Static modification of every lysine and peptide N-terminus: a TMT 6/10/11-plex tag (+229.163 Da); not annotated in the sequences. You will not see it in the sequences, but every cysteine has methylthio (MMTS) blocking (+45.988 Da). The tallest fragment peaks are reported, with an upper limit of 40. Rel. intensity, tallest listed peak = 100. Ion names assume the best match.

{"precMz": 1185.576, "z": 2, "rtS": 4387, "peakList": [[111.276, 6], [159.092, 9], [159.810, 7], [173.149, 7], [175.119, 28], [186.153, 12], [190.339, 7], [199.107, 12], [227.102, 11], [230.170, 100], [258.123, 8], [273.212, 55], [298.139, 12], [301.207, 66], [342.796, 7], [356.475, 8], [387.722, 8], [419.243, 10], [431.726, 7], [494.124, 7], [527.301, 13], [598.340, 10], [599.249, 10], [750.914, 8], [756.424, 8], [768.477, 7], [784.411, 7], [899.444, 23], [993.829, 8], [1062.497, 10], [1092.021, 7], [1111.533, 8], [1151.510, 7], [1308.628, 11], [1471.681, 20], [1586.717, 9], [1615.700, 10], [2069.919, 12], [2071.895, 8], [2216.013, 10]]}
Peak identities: 175.119: y1 +R; 419.243: y3 +MI; 1308.628: y11; 1471.681: y12 +Y; 1586.717: y13 +D; 2069.919: y17; 301.207: b1 +A; 527.301: b3 +PE; 598.340: b4 +A; 784.411: b5 +W; 899.444: b6 +D; 1062.497: b7 +Y; 273.212: a1; 756.424: a5; 199.107: int(PE-CO); 227.102: int(PE); 258.123: int(AW); 298.139: int(PEA); 159.092: imm. W; 230.170: whole tag
Best candidate: APEAWDYSQGFVNQEMIR
ID confidence: 0.90
Other possibilities: none
Modifications: only the fixed ones
Formula: C103[13C]4H157N26[15N]O32S
Calculated mass: 2369.1313 Da
Matched intensity: 73%
Bond coverage: 8 of 17
Source protein: NADH-cytochrome b5 reductase (CYB5R3, G1T705)
Organism: Oryctolagus cuniculus
Precursor neutral mass: 2369.137 Da
Order taken from the database: P2-E3, S8-E15, M16-I17

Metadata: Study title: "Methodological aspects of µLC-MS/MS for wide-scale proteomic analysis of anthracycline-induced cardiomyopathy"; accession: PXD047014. Taxon: Oryctolagus cuniculus. Conditions of this sample: strain: New Zealand White; material: left ventricular myocardium; tmt channels: daunorubicin-treated and saline control, 3 animals each. Digested with trypsin. Instrument used: Q Exactive. Fragmentation used: HCD.